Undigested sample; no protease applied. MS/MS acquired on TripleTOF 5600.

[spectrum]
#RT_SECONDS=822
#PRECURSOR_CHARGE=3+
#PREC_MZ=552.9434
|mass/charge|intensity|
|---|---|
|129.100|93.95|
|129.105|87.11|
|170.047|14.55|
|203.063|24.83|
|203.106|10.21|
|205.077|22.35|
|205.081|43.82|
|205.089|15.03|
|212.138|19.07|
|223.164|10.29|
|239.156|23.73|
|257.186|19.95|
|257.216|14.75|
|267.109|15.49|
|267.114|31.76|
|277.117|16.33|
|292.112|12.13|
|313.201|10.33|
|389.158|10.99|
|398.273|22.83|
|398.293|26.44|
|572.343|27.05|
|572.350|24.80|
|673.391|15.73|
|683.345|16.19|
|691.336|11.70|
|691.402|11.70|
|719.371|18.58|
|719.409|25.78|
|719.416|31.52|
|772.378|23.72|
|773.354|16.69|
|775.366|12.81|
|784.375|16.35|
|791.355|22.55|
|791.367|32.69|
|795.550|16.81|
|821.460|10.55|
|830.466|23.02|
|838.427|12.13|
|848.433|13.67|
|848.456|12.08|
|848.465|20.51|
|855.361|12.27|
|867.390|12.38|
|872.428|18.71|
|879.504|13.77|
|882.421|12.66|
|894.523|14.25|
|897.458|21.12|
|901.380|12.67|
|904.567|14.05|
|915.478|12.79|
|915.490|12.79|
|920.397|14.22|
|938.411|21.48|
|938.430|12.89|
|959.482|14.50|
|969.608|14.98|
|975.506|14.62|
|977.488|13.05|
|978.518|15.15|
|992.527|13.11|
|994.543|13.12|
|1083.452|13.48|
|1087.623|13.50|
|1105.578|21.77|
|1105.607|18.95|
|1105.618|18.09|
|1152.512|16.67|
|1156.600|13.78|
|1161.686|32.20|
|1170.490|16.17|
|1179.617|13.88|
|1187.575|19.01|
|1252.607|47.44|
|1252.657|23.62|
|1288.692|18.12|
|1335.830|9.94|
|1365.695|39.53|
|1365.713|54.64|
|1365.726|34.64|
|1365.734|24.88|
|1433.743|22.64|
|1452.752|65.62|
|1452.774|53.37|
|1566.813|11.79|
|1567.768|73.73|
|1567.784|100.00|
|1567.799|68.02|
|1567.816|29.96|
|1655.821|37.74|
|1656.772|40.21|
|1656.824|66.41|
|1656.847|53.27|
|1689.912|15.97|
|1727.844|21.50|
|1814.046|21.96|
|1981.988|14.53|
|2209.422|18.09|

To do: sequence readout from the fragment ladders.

The precursor ion (m/z 552.9434, charge 3+) has a neutral mass of 1655.808 Da.

y ladder from the C-terminus, baseline water + proton = 19.018:
y? 205.081: +186.063 = possibly W, or A + D, or E + G
y? 292.112: +87.031 = S
y? 938.411: +646.299 = an unresolved gap
Between the last y ion and the whole peptide (MH+): 718.40 = an unresolved gap

b ladder, read from the N-terminal end, beginning with a proton (1.007):
b? 398.273: +397.266 = an unresolved gap
b? 572.343: +174.070 = possibly S + S
b? 719.409: +147.066 = F
b? 848.456: +129.047 = E
b? 977.488: +129.032 = E
b? 1105.578: +128.090 = K
b? 1252.607: +147.029 = M(+15.99)
b? 1567.768: +315.161 = an unresolved gap
From the last b ion up to MH+ less water: 71.04 = A

Between the cleavages of b 1252.607 and y 292.112, by the precursor mass: 113.10 = L/I
Between the cleavages of b 1567.768 and y 205.081, by the precursor mass: 115.03 = D

Combined: [397.266 Da][174.070 Da]FEEKM[+15.9949]LSDA. These steps give only the mass of each gap. Any L could be I.

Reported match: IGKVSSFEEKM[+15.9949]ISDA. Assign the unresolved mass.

IGKV accounts for the 397.266 gap (calc. 397.269).
SS accounts for the 174.070 gap (calc. 174.064).
Calculated mass 1655.808 Da; observed 1655.808 Da.

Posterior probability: 0.99
Assigned peaks:
1567.768  b14+
1656.824  p+
1452.752  b13+
1365.713  b12+
1252.607  b11+
205.081  y2+
572.343  b6+
719.409  b7+
772.378  y14++
830.466  b8-H2O+
398.273  b4+
791.355  y7-H2O+
1105.578  b10+
938.411  y8+
784.375  b14++
683.345  b12++
959.482  b9-H2O+
920.397  y8-H2O+
977.488  b9+
775.366  b14-H2O++
292.112  y3+
848.456  b8+
691.402  a7+